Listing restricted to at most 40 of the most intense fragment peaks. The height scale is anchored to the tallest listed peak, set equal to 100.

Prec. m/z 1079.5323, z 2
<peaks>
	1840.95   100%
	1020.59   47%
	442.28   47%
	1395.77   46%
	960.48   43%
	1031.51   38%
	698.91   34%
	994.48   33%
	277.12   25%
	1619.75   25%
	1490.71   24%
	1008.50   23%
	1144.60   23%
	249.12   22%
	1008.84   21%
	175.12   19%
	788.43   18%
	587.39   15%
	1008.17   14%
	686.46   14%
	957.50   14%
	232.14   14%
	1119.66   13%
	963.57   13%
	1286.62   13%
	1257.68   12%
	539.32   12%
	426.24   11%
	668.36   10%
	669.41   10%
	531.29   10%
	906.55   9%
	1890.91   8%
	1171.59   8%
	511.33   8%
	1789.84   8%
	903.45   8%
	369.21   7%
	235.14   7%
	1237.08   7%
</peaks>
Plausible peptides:
#1 [+57.0215]-LPTGIEGFDDVC[+57.0215]QGGLPIGR (prob. 0.85)
Elemental formula: C93H148N26O31S; Precursor error: -1.1 ppm; Backbone bonds with an ion: 13 of 19; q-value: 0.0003
Peak annotations:
- y4, 442.28
- y19++, 994.48
- y15, 1619.75
- y14, 1490.71
- y1, 175.12
- y9, 957.50
- y2, 232.14
- y12, 1286.62
- b5, 539.32
- b4, 426.24
- b6, 668.36
- y7, 669.41
- y18, 1890.91
- y11, 1171.59
- a5, 511.33
- y17, 1789.84
- b3, 369.21

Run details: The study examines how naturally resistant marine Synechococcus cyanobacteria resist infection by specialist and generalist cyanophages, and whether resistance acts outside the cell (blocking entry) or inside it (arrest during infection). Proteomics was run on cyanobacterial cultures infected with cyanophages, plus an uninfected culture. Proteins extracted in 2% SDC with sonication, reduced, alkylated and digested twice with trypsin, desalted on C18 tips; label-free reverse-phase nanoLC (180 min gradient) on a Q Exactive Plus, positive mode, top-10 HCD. Conditions of this sample: organism: Synechococcus; treatment: cyanophage infection. Protease used: trypsin. Fragmentation by HCD.